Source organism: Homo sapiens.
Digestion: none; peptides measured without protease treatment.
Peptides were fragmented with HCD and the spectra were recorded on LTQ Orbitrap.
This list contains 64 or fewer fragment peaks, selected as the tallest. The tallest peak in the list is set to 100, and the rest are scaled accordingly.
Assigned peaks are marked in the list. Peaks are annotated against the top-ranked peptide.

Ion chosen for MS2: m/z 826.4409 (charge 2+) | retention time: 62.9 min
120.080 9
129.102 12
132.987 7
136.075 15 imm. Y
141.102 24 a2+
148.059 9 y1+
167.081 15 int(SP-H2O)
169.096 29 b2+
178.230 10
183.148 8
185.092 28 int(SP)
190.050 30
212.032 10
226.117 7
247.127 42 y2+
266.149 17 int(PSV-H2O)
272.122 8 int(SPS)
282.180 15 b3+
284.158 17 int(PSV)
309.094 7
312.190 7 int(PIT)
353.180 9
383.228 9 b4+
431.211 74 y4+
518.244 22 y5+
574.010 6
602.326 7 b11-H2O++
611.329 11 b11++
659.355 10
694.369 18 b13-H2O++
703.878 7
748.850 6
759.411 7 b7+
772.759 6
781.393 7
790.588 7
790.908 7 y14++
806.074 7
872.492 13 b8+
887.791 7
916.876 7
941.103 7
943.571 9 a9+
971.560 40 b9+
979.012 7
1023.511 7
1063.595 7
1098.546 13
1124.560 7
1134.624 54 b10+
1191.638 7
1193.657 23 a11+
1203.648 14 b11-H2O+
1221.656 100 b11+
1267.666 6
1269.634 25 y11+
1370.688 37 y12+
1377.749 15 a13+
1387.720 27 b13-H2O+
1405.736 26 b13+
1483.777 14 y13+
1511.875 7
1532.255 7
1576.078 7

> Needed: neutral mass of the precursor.
1650.867 Da, where the mass equals 2 times (m/z − 1.00728).

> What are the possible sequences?
APITGYRIVYSPSVE
ID confidence: 99%